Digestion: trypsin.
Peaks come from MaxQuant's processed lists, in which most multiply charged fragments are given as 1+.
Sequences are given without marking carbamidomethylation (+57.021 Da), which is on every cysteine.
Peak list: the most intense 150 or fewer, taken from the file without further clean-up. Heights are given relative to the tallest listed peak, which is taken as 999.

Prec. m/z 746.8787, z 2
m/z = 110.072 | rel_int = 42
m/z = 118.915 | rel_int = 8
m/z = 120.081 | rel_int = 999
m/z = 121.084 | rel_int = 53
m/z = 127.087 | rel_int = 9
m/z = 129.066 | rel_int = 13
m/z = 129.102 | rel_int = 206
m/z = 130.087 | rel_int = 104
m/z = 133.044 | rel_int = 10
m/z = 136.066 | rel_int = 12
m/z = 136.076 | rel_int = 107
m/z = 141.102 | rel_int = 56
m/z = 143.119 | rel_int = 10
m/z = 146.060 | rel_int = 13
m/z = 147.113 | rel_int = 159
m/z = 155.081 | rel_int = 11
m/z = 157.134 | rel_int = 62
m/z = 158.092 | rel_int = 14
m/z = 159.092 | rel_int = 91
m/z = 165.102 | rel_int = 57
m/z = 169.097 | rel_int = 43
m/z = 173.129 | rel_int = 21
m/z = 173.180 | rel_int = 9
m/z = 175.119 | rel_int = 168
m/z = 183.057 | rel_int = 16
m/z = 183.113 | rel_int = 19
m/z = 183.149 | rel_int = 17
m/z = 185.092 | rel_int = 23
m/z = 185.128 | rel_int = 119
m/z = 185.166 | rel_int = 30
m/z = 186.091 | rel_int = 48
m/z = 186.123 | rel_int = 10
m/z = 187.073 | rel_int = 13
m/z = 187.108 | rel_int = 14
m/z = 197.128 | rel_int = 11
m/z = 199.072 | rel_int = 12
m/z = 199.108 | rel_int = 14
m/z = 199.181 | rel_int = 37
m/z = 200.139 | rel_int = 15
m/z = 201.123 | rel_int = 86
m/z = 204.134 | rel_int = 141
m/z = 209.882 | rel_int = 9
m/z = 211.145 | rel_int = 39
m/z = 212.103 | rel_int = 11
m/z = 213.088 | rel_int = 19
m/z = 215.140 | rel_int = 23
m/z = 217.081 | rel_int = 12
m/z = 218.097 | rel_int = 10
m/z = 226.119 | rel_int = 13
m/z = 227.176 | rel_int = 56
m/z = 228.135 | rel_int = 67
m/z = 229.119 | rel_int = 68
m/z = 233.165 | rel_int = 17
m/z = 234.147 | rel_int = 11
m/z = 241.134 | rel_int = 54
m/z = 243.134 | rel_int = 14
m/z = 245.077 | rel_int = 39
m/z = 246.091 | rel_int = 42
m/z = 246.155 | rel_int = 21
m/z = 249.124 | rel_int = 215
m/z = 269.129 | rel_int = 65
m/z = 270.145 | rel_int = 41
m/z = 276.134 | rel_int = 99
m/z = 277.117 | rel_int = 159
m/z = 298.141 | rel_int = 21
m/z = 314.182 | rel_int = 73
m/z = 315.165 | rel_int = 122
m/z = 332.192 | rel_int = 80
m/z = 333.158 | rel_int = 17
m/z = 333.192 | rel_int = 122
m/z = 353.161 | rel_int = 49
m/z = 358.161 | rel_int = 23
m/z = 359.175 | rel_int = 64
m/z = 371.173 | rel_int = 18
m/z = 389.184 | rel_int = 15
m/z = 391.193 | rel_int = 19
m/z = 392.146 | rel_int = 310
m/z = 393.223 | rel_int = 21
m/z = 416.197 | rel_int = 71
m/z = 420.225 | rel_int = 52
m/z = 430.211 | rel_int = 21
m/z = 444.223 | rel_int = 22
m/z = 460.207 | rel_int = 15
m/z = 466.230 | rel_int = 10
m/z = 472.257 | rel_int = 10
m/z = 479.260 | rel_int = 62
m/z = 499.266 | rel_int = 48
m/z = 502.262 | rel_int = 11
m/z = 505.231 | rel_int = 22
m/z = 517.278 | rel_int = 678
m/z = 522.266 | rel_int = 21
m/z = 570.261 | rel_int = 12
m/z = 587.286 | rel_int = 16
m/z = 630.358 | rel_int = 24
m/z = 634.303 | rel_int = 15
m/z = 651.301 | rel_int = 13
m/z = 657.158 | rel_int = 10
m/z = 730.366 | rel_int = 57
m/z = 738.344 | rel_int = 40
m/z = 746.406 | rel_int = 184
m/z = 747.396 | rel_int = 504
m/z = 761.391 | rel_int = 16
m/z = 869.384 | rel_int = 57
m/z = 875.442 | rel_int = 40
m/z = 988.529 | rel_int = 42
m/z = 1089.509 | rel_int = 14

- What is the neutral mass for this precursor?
  The neutral mass is 1491.743 Da, from (m/z − 1.00728) × 2.

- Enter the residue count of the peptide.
  It has 12 residues.

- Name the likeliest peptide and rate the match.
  {"FEDLLNMIPSWK": "very strong"}

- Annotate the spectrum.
  120.081 → imm F
121.084 → imm F isotope
129.102 → y1-H2O
130.087 → y1-NH3
147.113 → y1
159.092 → imm W
183.149 → int IP-CO
185.092 → int PS
199.181 → int LL-CO
200.139 → int LN-CO
201.123 → int DL-CO
211.145 → int IP
217.081 → int ED-CO
218.097 → int NM-CO
227.176 → int LL
228.135 → int LN
229.119 → int DL
245.077 → int ED
246.091 → int NM
249.124 → a2
277.117 → b2
333.192 → y2
353.161 → int PSW-H2O
358.161 → int EDL
359.175 → int LNM
371.173 → int PSW
392.146 → b3
420.225 → y3
472.257 → int LLNM
499.266 → y4-H2O
505.231 → b4
517.278 → y4
630.358 → y5
875.442 → y7
988.529 → y8

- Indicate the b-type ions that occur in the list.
  b2, b3 and b4.

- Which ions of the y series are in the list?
  y1, y2, y3, y4, y5, y7 and y8.